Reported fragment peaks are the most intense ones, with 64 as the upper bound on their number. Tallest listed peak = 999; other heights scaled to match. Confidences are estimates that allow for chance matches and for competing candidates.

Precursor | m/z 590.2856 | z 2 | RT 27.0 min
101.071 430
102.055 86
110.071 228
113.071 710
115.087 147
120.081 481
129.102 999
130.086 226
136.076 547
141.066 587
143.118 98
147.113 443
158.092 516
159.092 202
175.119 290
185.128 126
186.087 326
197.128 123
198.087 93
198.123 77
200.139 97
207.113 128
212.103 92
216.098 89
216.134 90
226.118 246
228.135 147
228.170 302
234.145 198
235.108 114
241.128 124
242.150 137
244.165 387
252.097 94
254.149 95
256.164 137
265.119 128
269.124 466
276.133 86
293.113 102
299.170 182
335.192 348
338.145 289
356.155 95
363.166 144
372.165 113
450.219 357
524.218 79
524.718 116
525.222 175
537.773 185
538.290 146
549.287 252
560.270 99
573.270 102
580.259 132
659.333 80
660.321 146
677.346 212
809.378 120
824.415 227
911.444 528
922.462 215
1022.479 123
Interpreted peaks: y1 (147.113) | y2 (234.145) | y3 (335.192) | y4 (450.219) | y5 (549.287) | y6 (677.346) | y7 (824.415) | y8 (911.444) | b1 (141.066) | b2 (269.124) | b3 (356.155) | y1-H2O (129.102) | y1-NH3 (130.086) | y2-H2O (216.134) | y6-H2O (659.333) | y6-NH3 (660.321) | y9-NH3 (1022.479) | b2-NH3 (252.097) | b3-H2O (338.145) | a1 (113.071) | a2 (241.128) | int(QS-H2O) (198.087) | int(QV-CO) (200.139) | int(SF-CO) (207.113) | int(QS) (216.098) | int(QV) (228.135) | int(SF) (235.108) | int(FQ) (276.133) | int(QSF) (363.166) | imm(Q) (101.071) | imm(F) (120.081)
What it could be:
1. (carb)-PQSFQVDTSK (99%)
Mods: carbamylation on the N-terminus
Formula: C50H78N14O19
Calculated mass: 1178.5568 Da
Precursor error: -0.1 ppm
Explained intensity: 58%
Order not fixed by the main ion series: none

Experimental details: The specimen is from Homo sapiens. Peptide fragmentation: HCD.